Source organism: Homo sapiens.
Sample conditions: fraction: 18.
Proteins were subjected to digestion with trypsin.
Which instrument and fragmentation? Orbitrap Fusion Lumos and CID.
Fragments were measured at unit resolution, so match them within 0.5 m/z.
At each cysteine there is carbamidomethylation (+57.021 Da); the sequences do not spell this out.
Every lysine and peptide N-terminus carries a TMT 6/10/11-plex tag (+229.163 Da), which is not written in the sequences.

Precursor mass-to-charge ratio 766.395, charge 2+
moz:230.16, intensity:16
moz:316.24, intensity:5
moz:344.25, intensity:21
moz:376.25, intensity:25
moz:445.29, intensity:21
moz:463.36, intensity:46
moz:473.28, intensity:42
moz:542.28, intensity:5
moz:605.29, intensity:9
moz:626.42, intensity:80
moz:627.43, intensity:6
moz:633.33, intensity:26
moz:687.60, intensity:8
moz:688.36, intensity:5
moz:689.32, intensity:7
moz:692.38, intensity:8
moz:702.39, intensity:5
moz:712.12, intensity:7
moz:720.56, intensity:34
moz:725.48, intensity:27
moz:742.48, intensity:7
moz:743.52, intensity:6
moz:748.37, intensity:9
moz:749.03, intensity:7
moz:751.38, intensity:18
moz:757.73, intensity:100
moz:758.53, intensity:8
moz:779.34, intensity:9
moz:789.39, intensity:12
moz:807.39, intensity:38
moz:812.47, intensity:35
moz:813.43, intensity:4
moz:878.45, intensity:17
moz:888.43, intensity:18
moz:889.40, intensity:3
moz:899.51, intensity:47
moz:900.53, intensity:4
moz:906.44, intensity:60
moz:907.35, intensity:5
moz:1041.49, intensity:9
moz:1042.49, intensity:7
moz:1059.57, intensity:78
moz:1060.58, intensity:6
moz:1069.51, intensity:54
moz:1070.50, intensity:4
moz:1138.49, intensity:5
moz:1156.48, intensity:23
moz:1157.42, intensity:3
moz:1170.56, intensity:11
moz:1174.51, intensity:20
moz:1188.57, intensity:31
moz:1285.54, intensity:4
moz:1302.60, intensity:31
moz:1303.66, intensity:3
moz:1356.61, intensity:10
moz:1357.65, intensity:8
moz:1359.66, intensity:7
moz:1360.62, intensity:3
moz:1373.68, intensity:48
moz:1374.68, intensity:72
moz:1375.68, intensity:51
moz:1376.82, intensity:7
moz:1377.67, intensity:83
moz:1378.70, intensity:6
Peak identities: 376.25 [y1] | 463.36 [y2] | 626.42 [y3] | 725.48 [y4] | 812.47 [y5] | 899.51 [y6] | 1059.57 [y7] | 1188.57 [y8] | 344.25 [b1] | 473.28 [b2] | 633.33 [b3] | 807.39 [b5] | 906.44 [b6] | 1069.51 [b7] | 1156.48 [b8] | 1170.56 [y8-H2O] | 702.39 [b4-H2O] | 789.39 [b5-H2O] | 888.43 [b6-H2O] | 1138.49 [b8-H2O] | 316.24 [a1] | 605.29 [a3] | 692.38 [a4] | 779.34 [a5] | 878.45 [a6] | 445.29 [a2 or y2-H2O] | 1041.49 [a7 or y7-H2O] | 757.73 [parent-H2O++] | 627.43 [y3 M+1] | 813.43 [y5 M+1] | 900.53 [y6 M+1] | 907.35 [b6 M+1] | 1060.58 [y7 M+1] | 1070.50 [b7 M+1] | 1157.42 [b8 M+1]
Candidate peptides:
- NECSSVYSK | 99%
Molecular formula: C59[13C]8H108N14[15N]2O22S; Monoisotopic mass: 1530.7754 Da; Intensity explained: 64%; Backbone bonds with an ion: 8 of 8; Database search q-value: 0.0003; Stretches of unproven order: none